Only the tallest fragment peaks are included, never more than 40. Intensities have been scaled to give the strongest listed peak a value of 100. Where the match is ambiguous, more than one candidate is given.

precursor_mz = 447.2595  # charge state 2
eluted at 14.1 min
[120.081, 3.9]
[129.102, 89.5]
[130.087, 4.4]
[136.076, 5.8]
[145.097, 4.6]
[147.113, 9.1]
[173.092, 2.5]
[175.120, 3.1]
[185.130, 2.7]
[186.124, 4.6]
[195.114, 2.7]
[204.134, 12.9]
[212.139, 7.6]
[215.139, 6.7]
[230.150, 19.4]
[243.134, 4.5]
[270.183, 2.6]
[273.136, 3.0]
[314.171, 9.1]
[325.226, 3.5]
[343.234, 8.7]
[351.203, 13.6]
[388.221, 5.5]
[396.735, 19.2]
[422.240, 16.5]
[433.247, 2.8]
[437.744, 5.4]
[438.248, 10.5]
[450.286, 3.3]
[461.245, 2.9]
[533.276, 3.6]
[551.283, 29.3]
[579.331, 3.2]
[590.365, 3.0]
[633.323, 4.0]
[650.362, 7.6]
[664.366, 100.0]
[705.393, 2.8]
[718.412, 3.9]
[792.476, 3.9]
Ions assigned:
y1 +K 147.113
y2 +G 204.134
y3 +F 351.203
y4 +A 422.240
y5 +E 551.283
y6 +I 664.366
y7²⁺ +K 396.735
b2 +TK 230.150
b3 +I 343.234
y1-H2O 129.102
y1-NH3 130.087
y2-H2O 186.124
y5-H2O 533.276
y7-NH3²⁺ 388.221
b2-H2O 212.139
b3-H2O 325.226
precursor-H2O²⁺ 438.248
int. IE-CO 215.139
int. IE 243.134
int. IEA 314.171
Imm-F 120.081
Sequences that fit:
1) TKIEAFGK (0.99)
Mods: none
Calculated monoisotopic mass: 892.5018 Da
Error: +2.9 ppm
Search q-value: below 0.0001
Protein's organism: Cellulophaga lytica
Precursor neutral mass: 892.504 Da

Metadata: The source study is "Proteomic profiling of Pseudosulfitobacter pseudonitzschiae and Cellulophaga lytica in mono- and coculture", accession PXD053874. The study covers Cellulophaga lytica and Pseudosulfitobacter pseudonitzschiae. Sample details: material: cells from agar colonies; medium: RMAR agar (1.2% agar). enzyme=trypsin. MS2 spectra: HCD, acquired on Orbitrap Exploris 480.